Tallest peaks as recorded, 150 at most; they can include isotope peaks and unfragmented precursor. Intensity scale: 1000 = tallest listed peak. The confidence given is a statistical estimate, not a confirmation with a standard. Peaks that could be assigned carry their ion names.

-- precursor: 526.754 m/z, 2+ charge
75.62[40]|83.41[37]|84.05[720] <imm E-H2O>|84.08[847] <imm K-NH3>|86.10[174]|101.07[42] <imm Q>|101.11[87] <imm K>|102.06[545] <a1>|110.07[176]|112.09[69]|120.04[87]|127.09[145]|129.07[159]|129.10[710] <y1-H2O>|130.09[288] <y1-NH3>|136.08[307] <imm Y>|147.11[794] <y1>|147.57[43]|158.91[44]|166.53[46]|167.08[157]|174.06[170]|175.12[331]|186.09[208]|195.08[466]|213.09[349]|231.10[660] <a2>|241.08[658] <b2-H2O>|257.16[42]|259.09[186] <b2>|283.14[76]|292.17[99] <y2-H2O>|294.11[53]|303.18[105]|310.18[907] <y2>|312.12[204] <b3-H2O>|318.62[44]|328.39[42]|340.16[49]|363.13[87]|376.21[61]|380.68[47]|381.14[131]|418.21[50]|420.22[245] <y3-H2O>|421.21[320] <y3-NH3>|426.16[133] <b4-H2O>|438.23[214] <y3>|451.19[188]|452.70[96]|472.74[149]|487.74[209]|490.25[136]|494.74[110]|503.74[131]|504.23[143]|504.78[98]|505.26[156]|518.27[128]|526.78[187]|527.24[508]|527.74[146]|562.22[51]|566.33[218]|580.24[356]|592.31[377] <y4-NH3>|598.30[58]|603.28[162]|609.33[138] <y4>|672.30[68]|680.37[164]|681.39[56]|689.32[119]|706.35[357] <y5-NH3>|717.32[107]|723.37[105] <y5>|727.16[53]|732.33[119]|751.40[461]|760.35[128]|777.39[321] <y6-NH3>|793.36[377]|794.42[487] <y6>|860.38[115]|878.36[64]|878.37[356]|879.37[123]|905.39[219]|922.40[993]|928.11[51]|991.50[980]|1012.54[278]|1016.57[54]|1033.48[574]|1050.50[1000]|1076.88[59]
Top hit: EEANK[Carbamyl]QYK
Estimated confidence: 0.90
PTMs: carbamylation on K5
Chemical formula: C44H69N13O17
Calculated mass: 1051.4934 Da
Explained intensity: 42%
Bonds covered: 6 of 7
Order taken from the database: none

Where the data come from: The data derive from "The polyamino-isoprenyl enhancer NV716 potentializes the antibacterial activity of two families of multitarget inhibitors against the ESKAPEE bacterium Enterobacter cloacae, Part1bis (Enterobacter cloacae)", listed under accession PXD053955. Organism: Enterobacter cloacae. Sample details: strain: ATCC 23355; material: cell lysate; extract: streptavidin enrichment of click-labelled proteins. Enzyme: trypsin. Data acquired on Q Exactive Plus. The software merged each recognised isotope cluster into one peak at charge 1.